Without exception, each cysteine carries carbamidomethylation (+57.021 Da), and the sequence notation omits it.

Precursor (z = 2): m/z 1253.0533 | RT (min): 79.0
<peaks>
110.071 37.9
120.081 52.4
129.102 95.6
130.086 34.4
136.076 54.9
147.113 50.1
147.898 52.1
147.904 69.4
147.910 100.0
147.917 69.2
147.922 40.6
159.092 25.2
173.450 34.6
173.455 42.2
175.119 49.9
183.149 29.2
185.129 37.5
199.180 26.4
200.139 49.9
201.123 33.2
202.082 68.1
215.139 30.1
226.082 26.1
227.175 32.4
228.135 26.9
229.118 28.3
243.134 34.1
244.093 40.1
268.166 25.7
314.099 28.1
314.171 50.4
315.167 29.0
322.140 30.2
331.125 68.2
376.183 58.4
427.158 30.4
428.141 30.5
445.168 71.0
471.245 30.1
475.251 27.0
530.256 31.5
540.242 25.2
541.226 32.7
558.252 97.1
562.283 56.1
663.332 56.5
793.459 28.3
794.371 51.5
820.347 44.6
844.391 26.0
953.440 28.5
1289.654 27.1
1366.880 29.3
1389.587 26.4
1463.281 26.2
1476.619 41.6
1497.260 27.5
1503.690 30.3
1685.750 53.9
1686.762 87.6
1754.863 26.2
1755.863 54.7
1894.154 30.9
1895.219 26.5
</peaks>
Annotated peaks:
y1: 147.113
y3: 376.183
y4: 475.251
y5: 562.283
y6: 663.332
y7: 794.371
y15: 1685.750
b2: 202.082
b3: 331.125
b4: 445.168
b5: 558.252
b7: 820.347
y1-H2O: 129.102
y1-NH3: 130.086
b3-NH3: 314.099
b4-H2O: 427.158
b4-NH3: 428.141
b5-H2O: 540.242
b5-NH3: 541.226
a5: 530.256
immonium F: 120.081
immonium Y: 136.076
y15 isotope: 1686.762
Sequence: NSENLFDPLSGYNEMMTSVNDK
Probability correct: 99%
PTMs: none
Chemical formula: C105H161N27O40S2
Share of listed intensity explained: 44%
Bond coverage: 11 of 21
Species: Sulfurospirillum multivorans
Stretches of unproven order: N1-S2, F6-D7, P8-M15, N20-D21

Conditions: Species in the dataset: Sulfurospirillum multivorans and Sulfurospirillum cavolei NBRC 109482. The sample: material: cells; extract: crude extract, short SDS gel cleanup. Cleaved with trypsin. Spectra were acquired by HCD fragmentation; the instrument was Orbitrap Fusion.